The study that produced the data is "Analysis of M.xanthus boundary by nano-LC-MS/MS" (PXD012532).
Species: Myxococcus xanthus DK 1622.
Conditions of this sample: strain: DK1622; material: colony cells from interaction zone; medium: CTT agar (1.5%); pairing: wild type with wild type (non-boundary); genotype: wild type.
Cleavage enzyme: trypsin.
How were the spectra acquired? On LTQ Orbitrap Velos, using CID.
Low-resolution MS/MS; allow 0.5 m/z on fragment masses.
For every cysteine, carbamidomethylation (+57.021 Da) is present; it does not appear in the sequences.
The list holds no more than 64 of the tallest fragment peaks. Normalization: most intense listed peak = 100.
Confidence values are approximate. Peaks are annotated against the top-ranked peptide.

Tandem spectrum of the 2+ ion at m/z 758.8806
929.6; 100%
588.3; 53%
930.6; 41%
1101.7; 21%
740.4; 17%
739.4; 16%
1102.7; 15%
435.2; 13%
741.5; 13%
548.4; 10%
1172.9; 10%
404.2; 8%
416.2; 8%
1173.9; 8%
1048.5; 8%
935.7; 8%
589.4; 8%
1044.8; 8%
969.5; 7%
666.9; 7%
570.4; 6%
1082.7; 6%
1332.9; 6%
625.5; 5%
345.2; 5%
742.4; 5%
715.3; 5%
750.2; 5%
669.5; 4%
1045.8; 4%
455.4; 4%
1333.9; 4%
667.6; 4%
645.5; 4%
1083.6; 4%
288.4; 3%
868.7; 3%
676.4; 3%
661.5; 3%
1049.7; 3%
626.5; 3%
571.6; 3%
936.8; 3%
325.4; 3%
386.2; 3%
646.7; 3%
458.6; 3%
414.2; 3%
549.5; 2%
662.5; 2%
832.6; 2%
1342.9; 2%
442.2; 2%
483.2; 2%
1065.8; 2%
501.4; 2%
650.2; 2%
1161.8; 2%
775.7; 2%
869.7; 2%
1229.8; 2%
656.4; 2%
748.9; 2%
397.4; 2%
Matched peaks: y2 at 288.4, y3 at 435.2, y4 at 548.4, y5 at 661.5, y6 at 775.7, y7 at 832.6, y8 at 929.6, y9 at 1044.8, y10 at 1101.7, y11 at 1172.9, y12 at 1332.9, b3 at 345.2, b4 at 416.2, b6 at 588.3, b10 at 969.5, b11 at 1082.7, b12 at 1229.8, b13 at 1342.9, b5-H2O at 455.4, b6-H2O at 570.4, y4 M+1 at 549.5, b6-H2O M+1 at 571.6, b6 M+1 at 589.4, y8 M+1 at 930.6, y9 M+1 at 1045.8, y10 M+1 at 1102.7, y11 M+1 at 1173.9, y12 M+1 at 1333.9
ID: SPCAGDPGNIIFLR
Conf.: high, 99%
Modifications: only the fixed ones | Monoisotopic mass: 1515.7504 Da | Mass error: -2.5 ppm | Explained intensity: 68% | Bonds covered: 12 of 13 | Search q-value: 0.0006 | Protein match: Lipoprotein (MXAN_1981, Q1DAV7) | Location: 403-416 | Neutral mass: 1515.747 Da